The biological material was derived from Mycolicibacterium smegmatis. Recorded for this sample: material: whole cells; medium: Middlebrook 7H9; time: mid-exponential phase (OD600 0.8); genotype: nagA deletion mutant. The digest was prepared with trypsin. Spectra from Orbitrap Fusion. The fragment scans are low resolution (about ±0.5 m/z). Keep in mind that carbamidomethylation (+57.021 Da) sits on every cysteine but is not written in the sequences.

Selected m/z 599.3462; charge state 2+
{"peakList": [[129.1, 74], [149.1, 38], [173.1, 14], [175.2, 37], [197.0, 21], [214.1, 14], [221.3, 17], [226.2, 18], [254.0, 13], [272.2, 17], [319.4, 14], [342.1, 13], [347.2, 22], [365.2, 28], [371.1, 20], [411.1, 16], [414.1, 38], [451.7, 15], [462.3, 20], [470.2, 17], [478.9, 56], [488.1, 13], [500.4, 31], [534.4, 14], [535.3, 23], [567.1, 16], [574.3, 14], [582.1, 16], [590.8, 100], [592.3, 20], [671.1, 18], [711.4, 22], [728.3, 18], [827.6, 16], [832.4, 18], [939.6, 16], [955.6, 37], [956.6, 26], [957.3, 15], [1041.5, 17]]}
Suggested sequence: KIEVHYRPR
Estimated confidence: confident
Alternatives: none
Mods: none | Precursor error: +0.0 ppm | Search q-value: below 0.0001 | Protein: Aldehyde dehydrogenase (MSMEG_0889, A0QQV4) | Residues: 132-140 | Protein's organism: Mycolicibacterium smegmatis | Order taken from the database: H5-R7
What each peak is:
- y1, 175.2
- y2, 272.2
- y5, 728.3
- y6, 827.6
- y6++, 414.1
- y7++, 478.9
- y8++, 535.3
- b3, 371.1
- b4, 470.2
- y2-H2O, 254.0
- y3-NH3, 411.1
- y4-NH3, 574.3
- y5-NH3, 711.4
- a2, 214.1